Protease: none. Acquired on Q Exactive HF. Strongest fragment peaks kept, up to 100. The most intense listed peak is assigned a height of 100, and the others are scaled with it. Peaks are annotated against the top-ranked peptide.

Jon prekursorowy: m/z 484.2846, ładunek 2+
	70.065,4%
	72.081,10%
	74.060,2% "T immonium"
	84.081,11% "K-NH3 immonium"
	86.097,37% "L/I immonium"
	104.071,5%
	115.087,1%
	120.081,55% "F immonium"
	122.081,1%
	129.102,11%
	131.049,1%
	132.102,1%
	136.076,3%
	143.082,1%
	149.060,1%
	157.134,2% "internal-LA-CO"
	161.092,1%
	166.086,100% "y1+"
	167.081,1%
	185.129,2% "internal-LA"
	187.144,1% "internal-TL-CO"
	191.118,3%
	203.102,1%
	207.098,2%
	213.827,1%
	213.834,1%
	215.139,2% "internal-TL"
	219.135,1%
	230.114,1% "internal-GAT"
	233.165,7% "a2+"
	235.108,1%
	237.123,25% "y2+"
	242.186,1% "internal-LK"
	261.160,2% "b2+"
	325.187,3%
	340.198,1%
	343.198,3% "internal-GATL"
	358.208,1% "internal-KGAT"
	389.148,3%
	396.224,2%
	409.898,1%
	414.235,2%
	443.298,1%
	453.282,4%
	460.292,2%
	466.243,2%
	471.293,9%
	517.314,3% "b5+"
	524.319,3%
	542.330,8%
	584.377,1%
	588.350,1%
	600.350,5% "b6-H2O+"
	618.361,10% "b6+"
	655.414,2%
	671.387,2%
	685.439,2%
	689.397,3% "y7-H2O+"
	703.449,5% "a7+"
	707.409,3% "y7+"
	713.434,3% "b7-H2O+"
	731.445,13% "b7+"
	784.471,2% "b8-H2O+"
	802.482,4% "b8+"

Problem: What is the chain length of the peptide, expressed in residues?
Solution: Number of residues: 9.

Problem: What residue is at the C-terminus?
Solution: The residue is phenylalanine (F).

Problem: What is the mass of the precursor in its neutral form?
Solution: 966.555 Da, the result of (m/z minus 1.00728) times 2.

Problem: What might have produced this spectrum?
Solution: FLKGATLAF [0.95]

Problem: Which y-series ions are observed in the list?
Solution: y1, y2 and y7.

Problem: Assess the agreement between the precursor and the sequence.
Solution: The calculated m/z equals 484.2842; accordingly, the error equals +0.8 ppm.

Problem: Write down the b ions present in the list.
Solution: b2, b5, b6, b7 and b8.

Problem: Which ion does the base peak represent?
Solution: Ion: y1+. m/z: 166.086. Corresponds to the last residue (F), charge 1+.